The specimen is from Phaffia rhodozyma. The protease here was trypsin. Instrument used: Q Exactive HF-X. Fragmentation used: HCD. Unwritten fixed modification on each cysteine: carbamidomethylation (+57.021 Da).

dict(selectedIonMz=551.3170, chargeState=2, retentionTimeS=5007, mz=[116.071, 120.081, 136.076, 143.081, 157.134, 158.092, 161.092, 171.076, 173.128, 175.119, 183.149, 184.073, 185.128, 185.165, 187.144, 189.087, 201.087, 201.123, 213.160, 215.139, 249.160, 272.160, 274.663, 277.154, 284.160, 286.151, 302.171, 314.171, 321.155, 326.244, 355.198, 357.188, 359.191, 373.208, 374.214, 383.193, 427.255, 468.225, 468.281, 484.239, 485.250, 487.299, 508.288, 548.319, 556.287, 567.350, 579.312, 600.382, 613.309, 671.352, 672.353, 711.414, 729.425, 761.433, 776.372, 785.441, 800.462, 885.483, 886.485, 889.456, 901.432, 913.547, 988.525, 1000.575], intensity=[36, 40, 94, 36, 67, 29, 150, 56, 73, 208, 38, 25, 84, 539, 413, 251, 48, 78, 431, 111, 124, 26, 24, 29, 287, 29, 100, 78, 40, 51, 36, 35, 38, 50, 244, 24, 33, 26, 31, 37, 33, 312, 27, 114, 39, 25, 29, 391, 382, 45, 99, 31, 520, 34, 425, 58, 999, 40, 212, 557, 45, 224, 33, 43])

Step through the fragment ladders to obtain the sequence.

Precursor neutral mass is 1100.619 Da (m/z 551.3170, charge state 2+).

The y series goes from the C-terminus, and its starting value is water plus a proton (19.018):
y1 175.119: +156.101 = R
y3 374.214: +199.095 = a gap, perhaps A + Q
y4 487.299: +113.085 = L/I
y5 600.382: +113.083 = L/I
y6 729.425: +129.043 = E
y7 800.462: +71.037 = A
y8 913.547: +113.085 = L/I
y9 1000.575: +87.028 = S
Between the last y ion and the whole peptide (MH+): 101.05 = T

From the N-terminus, the b series, with one proton (1.007) as its origin:
b2 189.087: +188.080 = a gap, perhaps G + M, or S + T
b3 302.171: +113.084 = L/I
b4 373.208: +71.037 = A

These steps get as far as TSLAELL[gap 199.095]R, leaving the gaps open. Mass does not tell L from I, so L stands for either.

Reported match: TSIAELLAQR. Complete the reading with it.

AQ accounts for the 199.095 gap (calc. 199.096).
Total: 1100.619 Da calculated, 1100.619 Da from the precursor.

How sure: almost certain
Peak labels:
157.134  int IA-CO
158.092  y1-NH3
161.092  a2
171.076  b2-H2O
173.128  int SI-CO
175.119  y1
185.128  int IA
189.087  b2
201.087  int AE
201.123  int SI
272.160  int SIA
284.160  b3-H2O
286.151  y2-NH3
302.171  b3
314.171  int IAE
355.198  b4-H2O
357.188  y3-NH3
373.208  b4
374.214  y3
427.255  int IAEL
484.239  b5-H2O
487.299  y4
600.382  y5
711.414  y6-H2O
729.425  y6
800.462  y7
913.547  y8
1000.575  y9